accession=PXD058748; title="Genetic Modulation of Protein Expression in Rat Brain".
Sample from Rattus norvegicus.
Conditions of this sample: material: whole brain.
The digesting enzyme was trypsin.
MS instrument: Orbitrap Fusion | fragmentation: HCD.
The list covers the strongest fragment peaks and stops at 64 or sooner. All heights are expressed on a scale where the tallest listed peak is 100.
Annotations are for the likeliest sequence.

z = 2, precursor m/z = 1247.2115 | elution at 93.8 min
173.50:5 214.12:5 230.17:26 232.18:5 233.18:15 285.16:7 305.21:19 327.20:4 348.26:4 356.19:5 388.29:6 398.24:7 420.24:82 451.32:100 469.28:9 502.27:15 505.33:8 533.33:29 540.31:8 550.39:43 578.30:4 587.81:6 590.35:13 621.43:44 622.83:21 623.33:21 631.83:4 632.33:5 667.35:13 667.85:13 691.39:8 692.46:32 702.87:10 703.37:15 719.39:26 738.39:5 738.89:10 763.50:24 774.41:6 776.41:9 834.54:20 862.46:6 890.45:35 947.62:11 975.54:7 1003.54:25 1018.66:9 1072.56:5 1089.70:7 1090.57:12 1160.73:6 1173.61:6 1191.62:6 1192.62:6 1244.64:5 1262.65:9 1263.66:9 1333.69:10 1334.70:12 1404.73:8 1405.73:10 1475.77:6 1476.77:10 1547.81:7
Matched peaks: 451.32: y1 +K(tmtpro), 550.39: y2 +V, 621.43: y3 +A, 692.46: y4 +A, 763.50: y5 +A, 834.54: y6 +A, 947.62: y7 +L, 1018.66: y8 +A, 1089.70: y9 +A, 1160.73: y10 +A, 420.24: b1 +(tmtpro)-D, 533.33: b2 +I, 590.35: b3 +G, 719.39: b4 +E, 776.41: b5 +G, 890.45: b6 +N, 1003.54: b7 +L, 1090.57: b8 +S, 1191.62: b9 +T, 1262.65: b10 +A, 1333.69: b11 +A, 1404.73: b12 +A, 1475.77: b13 +A, 1072.56: b8-H2O, 1173.61: b9-H2O, 1244.64: b10-H2O, 505.33: a2, 691.39: a4, 862.46: a6, 975.54: a7, 214.12: internal-AAA, 285.16: internal-GNL, 327.20: internal-AAAL, 305.21: tag ion, 1192.62: b9 isotope, 1263.66: b10 isotope, 1334.70: b11 isotope, 1405.73: b12 isotope, 1476.77: b13 isotope
Top hit: (tmtpro)-DIGEGNLSTAAAAALAAAAVK(tmtpro)
Confidence in the match: 99%
Elemental formula: C96[13C]14H187N25[15N]4O35 | Calculated monoisotopic mass: 2492.4095 Da | Cleavages seen: 20 of 20 | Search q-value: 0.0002 | From protein: SWI/SNF related, matrix associated, actin dependent regulator of chromatin, subfamily c, member 2 (Smarcc2, D4A510) | Position in protein: 883-903 | Neutral mass: 2492.408 Da | Residues whose order the peaks leave open: none